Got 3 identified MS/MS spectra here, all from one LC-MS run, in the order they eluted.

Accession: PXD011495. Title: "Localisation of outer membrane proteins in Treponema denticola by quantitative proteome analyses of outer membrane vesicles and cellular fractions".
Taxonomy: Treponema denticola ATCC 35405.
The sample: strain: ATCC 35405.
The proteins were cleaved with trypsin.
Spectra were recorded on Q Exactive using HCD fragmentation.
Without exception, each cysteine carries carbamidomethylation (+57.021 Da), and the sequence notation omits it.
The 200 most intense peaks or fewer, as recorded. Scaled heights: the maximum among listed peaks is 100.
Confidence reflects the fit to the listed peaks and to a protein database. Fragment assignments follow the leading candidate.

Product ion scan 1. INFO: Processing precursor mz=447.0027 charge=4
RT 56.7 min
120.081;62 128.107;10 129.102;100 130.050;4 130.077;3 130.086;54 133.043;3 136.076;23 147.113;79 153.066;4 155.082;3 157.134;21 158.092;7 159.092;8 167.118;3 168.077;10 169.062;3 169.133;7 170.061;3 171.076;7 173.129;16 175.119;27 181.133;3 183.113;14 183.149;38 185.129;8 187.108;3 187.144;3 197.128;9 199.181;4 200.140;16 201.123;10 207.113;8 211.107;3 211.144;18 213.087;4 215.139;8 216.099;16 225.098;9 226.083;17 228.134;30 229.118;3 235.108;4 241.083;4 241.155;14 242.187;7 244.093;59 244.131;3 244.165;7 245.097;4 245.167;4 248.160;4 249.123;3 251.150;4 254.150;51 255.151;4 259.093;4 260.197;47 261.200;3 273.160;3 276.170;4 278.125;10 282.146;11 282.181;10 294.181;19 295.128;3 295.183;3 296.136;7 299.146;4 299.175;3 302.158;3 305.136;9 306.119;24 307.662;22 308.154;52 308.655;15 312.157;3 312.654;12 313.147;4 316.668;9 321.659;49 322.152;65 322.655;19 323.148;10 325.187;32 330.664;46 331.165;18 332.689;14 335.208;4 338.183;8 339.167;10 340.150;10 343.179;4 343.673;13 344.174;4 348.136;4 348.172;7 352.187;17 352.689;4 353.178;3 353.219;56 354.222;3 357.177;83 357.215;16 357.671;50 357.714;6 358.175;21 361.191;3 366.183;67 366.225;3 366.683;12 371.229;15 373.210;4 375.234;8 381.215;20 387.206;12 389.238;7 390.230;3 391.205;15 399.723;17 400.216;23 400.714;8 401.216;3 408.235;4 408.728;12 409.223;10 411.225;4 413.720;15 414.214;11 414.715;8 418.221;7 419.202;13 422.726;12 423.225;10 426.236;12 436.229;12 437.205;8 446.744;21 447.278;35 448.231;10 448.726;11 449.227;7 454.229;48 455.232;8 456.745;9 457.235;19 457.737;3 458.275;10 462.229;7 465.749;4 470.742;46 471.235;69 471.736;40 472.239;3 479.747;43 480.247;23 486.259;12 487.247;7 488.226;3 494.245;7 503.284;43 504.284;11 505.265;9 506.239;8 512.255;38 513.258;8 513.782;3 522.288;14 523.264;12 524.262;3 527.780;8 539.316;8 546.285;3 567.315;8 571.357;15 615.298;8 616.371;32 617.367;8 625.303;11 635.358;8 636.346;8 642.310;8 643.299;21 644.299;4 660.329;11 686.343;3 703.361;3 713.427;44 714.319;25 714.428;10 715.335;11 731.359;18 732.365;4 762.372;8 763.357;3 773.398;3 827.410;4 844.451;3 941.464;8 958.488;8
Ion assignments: 129.102 [y1-H2O], 130.086 [y1-NH3], 147.113 [y1], 157.134 [int(AI-CO)], 158.092 [a2], 168.077 [b2-H2O], 169.062 [b2-NH3], 173.129 [int(LS-CO)], 183.113 [int(LS-H2O)], 183.149 [int(IP-CO)], 185.129 [int(AI)], 200.140 [int(IN-CO)], 201.123 [int(LS)], 211.144 [int(IP)], 216.099 [int(NE-CO)], 225.098 [int(SH)], 226.083 [int(NE-H2O)], 228.134 [int(IN)], 242.187 [y2-H2O], 244.093 [int(NE)], 245.097 [int(NE) iso1], 251.150 [int(HL)], 260.197 [y2], 261.200 [y2 iso1], 278.125 [int(SHA-H2O)], 296.136 [int(SHA)], 305.136 [b3-H2O], 306.119 [b3-NH3], 321.659 [b6-H2O^2+], 322.152 [b6-NH3^2+], 322.655 [b6-NH3^2+ iso1], 323.148 [b3], 325.187 [int(NIP)], 330.664 [b6^2+], 331.165 [b6^2+ iso1], 338.183 [int(HLS)], 357.177 [b7-H2O^2+], 357.215 [y6^2+], 357.671 [b7-NH3^2+], 357.714 [y6^2+ iso1], 358.175 [b7-NH3^2+ iso1], 366.183 [b7^2+], 366.683 [b7^2+ iso1], 371.229 [y3-H2O], 389.238 [y3], 408.235 [a4], 409.223 [int(LSHA)], 413.720 [b8-H2O^2+], 414.214 [b8-NH3^2+], 414.715 [b8-NH3^2+ iso1], 418.221 [b4-H2O], 419.202 [b4-NH3], 422.726 [b8^2+], 423.225 [b8^2+ iso1], 436.229 [b4], 454.229 [int(PLNE)], 455.232 [int(PLNE) iso1], 470.742 [b9-H2O^2+], 471.235 [b9-NH3^2+], 471.736 [b9-NH3^2+ iso1], 472.239 [b9-NH3^2+ iso2], 479.747 [b9^2+], 480.247 [b9^2+ iso1], 486.259 [y4-NH3], 503.284 [y4], 504.284 [y4 iso1], 506.239 [b5-NH3], 523.264 [b5], 524.262 [b5 iso1], 527.780 [b10-NH3^2+], 567.315 [int(PLNEI)], 616.371 [y5], 642.310 [b6-H2O], 643.299 [b6-NH3], 644.299 [b6-NH3 iso1], 660.329 [b6], 703.361 [a7], 713.427 [y6], 714.428 [y6 iso1], 731.359 [b7], 732.365 [b7 iso1], 827.410 [b8-NH3], 844.451 [b8], 941.464 [b9-NH3], 958.488 [b9]
Candidates, best first:
* QGHLSHAINIPLNEIK selected as M+1 (confidence 99%)
Modifications: none
Chemical formula: C79H130N24O23
Calculated monoisotopic mass: 1782.9741 Da
Bond coverage: 13 of 15
Measured neutral mass: 1783.982 Da (M+1 peak)

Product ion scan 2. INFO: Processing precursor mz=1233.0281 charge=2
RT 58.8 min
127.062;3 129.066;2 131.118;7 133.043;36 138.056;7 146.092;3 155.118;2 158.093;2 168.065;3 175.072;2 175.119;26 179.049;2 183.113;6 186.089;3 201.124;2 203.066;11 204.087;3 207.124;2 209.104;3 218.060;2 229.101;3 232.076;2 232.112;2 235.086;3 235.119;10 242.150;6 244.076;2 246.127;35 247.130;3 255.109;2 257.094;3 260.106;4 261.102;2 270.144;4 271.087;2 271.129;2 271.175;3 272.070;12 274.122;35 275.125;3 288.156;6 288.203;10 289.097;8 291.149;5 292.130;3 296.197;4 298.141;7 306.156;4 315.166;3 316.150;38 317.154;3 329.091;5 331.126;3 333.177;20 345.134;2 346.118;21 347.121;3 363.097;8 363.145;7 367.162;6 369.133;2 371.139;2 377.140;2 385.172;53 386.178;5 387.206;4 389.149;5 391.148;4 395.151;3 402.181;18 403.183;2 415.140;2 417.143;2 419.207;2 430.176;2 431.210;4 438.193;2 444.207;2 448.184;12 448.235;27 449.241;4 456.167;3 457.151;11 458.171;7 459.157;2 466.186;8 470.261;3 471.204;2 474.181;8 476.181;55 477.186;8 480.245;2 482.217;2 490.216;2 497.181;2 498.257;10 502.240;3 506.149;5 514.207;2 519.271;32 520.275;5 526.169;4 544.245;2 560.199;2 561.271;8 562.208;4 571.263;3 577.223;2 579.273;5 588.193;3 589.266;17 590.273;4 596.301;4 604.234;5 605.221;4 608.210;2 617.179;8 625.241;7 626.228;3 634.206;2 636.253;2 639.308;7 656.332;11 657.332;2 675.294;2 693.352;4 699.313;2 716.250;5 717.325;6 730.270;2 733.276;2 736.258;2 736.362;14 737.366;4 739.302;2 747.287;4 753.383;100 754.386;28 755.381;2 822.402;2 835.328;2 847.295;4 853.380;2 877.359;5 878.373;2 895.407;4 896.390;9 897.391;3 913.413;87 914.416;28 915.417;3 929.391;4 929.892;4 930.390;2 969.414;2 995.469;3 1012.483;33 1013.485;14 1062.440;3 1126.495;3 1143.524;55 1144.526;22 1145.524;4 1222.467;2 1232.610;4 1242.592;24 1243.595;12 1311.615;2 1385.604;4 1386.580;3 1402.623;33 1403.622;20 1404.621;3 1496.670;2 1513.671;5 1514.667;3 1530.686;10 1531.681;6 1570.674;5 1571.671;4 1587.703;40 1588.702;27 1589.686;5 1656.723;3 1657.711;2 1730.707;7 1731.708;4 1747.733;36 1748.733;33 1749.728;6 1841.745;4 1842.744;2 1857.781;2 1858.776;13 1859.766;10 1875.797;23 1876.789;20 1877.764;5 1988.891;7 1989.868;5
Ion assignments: 133.043 [C(cam) immonium], 158.093 [y1-NH3], 175.072 [a2], 175.119 [y1], 186.089 [int(GQ)], 203.066 [b2], 207.124 [int(PH-CO)], 209.104 [int(HA)], 218.060 [int(CG)], 232.076 [int(AC)], 232.112 [int(CV-CO)], 235.119 [int(PH)], 242.150 [int(IQ)], 246.127 [int(IC-CO)], 247.130 [int(IC-CO) iso1], 260.106 [int(CV)], 261.102 [int(QC-CO)], 271.175 [y2-NH3], 274.122 [int(IC)], 275.125 [int(IC) iso1], 288.156 [a3], 288.203 [y2], 289.097 [int(QC)], 298.141 [b3-H2O], 306.156 [int(PHA)], 316.150 [b3], 317.154 [b3 iso1], 346.118 [int(QCG)], 347.121 [int(QCG) iso1], 369.133 [int(HAC)], 387.206 [int(ICI)], 389.149 [int(DIC)], 391.148 [int(CVM)], 395.151 [int(CPH)], 402.181 [int(CIQ)], 403.183 [int(CIQ) iso1], 431.210 [y3-NH3], 448.184 [a4], 448.235 [y3], 449.241 [y3 iso1], 458.171 [b4-H2O], 466.186 [int(CPHA)], 474.181 [int(QCGQ)], 476.181 [b4], 477.186 [b4 iso1], 482.217 [int(HACI)], 490.216 [int(CVMV)], 502.240 [y4-NH3], 506.149 [int(CGQC)], 519.271 [y4], 520.275 [y4 iso1], 561.271 [a5], 562.208 [int(CIQC)], 579.273 [int(PHACI)], 589.266 [b5], 590.273 [b5 iso1], 639.308 [y5-NH3], 656.332 [y5], 657.332 [y5 iso1], 699.313 [b6-H2O], 717.325 [b6], 736.362 [y6-NH3], 737.366 [y6-NH3 iso1], 753.383 [y6], 754.386 [y6 iso1], 877.359 [b7], 896.390 [y7-NH3], 897.391 [y7-NH3 iso1], 913.413 [y7], 914.416 [y7 iso1], 915.417 [y7 iso2], 1012.483 [y8], 1013.485 [y8 iso1], 1062.440 [b9], 1126.495 [y9-NH3], 1143.524 [y9], 1144.526 [y9 iso1], 1145.524 [y9 iso2], 1222.467 [b10], 1242.592 [y10], 1243.595 [y10 iso1], 1385.604 [y11-NH3], 1402.623 [y11], 1403.622 [y11 iso1], 1404.621 [y11 iso2], 1530.686 [y12], 1531.681 [y12 iso1], 1570.674 [y13-NH3], 1571.671 [y13-NH3 iso1], 1587.703 [y13], 1588.702 [y13 iso1], 1730.707 [y14-NH3], 1731.708 [y14-NH3 iso1], 1747.733 [y14], 1748.733 [y14 iso1], 1749.728 [y14 iso2], 1858.776 [y15-NH3], 1859.766 [y15-NH3 iso1], 1875.797 [y15], 1876.789 [y15 iso1], 1988.891 [y16]
Candidates, best first:
* SDICIQCGQCVMVCPHACIR selected as M+1 (confidence 99%)
Modifications: only the fixed ones
Chemical formula: C97H162N32O31S6
Calculated monoisotopic mass: 2463.0408 Da
Bond coverage: 18 of 19
Measured neutral mass: 2464.042 Da (M+1 peak)

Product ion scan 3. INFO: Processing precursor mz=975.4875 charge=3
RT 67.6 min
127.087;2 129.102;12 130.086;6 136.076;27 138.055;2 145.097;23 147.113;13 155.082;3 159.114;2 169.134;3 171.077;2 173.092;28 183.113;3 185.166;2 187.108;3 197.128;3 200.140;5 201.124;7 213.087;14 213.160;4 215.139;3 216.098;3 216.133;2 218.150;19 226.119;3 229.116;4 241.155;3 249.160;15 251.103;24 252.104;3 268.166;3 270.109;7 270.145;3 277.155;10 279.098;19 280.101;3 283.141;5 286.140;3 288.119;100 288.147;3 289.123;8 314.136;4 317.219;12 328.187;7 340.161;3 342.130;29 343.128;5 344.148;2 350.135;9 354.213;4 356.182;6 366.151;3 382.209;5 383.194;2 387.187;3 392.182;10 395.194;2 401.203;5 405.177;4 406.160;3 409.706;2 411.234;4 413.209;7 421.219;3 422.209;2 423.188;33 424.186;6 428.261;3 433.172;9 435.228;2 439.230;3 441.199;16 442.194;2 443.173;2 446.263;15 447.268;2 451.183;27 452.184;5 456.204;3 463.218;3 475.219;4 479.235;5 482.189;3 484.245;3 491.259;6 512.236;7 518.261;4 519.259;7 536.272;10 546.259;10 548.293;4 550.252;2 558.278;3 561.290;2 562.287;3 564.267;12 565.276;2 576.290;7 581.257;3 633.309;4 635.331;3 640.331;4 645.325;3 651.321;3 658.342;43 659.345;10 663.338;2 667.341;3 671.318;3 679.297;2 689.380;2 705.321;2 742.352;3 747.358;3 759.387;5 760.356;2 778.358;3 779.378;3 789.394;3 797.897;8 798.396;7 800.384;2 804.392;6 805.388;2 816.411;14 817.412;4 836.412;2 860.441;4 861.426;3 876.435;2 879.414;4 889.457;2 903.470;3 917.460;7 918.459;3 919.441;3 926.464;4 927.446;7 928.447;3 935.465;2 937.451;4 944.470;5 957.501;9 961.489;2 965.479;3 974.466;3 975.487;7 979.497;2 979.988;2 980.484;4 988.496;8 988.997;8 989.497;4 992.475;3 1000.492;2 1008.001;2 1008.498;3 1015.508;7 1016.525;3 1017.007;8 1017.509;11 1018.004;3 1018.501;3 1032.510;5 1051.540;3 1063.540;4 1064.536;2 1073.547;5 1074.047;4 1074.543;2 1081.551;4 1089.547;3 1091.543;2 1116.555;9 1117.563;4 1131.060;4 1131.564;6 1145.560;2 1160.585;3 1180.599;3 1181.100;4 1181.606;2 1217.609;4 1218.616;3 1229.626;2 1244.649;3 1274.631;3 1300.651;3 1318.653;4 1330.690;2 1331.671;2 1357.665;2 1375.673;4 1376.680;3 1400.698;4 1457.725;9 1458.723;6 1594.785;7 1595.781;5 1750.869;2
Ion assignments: 129.102 [y1-H2O], 130.086 [y1-NH3], 136.076 [Y immonium], 145.097 [a2], 147.113 [y1], 155.082 [b2-H2O], 159.114 [y3^2+], 173.092 [b2], 185.166 [int(IV-CO)], 197.128 [int(IT-H2O)], 200.140 [y2-H2O], 201.124 [y2-NH3], 213.087 [int(PD)], 213.160 [int(IV)], 215.139 [int(IT)], 218.150 [y2], 226.119 [int(PGA)], 249.160 [int(YI-CO)], 251.103 [int(DY-CO)], 252.104 [int(DY-CO) iso1], 268.166 [int(LGP)], 270.109 [b3-H2O], 277.155 [int(YI)], 279.098 [int(DY)], 280.101 [int(DY) iso1], 283.141 [int(GPGA)], 286.140 [int(DLG)], 288.119 [b3], 289.123 [b3 iso1], 314.136 [int(TPD)], 317.219 [y3], 328.187 [int(IVD)], 342.130 [int(PDE)], 344.148 [int(DEV)], 350.135 [int(ADY)], 366.151 [int(HGGN)], 382.209 [int(PGAGV)], 383.194 [int(DLGP)], 392.182 [int(DYI)], 423.188 [a4], 433.172 [b4-H2O], 441.199 [int(PDEV)], 446.263 [y4], 447.268 [y4 iso1], 451.183 [b4], 452.184 [b4 iso1], 463.218 [int(ADYI)], 512.236 [int(PDEVA)], 536.272 [a5], 546.259 [b5-H2O], 561.290 [y5], 564.267 [b5], 640.331 [y6-H2O], 645.325 [b6-H2O], 658.342 [y6], 659.345 [y6 iso1], 663.338 [b6], 759.387 [y7], 760.356 [b7-H2O], 778.358 [b7], 797.897 [y16^2+], 798.396 [y16^2+ iso1], 816.411 [y8], 817.412 [y8 iso1], 926.464 [y9-H2O], 927.446 [y9-NH3], 928.447 [y9-NH3 iso1], 944.470 [y9], 979.497 [y21-H2O^2+], 988.496 [y21^2+], 988.997 [y21^2+ iso1], 989.497 [y21^2+ iso2], 1008.001 [y22-H2O^2+], 1008.498 [y22-NH3^2+], 1015.508 [y10], 1017.007 [y22^2+], 1017.509 [y22^2+ iso1], 1018.004 [y22^2+ iso2], 1018.501 [y22^2+ iso3], 1073.547 [y23^2+], 1074.047 [y23^2+ iso1], 1074.543 [y23^2+ iso2], 1116.555 [y11], 1117.563 [y11 iso1], 1131.060 [y24^2+], 1131.564 [y24^2+ iso1], 1180.599 [y25^2+], 1181.100 [y25^2+ iso1], 1181.606 [y25^2+ iso2], 1400.698 [y14], 1457.725 [y15], 1458.723 [y15 iso1], 1594.785 [y16], 1595.781 [y16 iso1], 1750.869 [y18]
Candidates, best first:
* TADYIVDLGPGAGVHGGNITAQGTPDEVAK selected as M+1 (confidence 99%)
Modifications: none
Chemical formula: C126H199N35O45
Calculated monoisotopic mass: 2922.4359 Da
Bond coverage: 23 of 29
Measured neutral mass: 2923.441 Da (M+1 peak)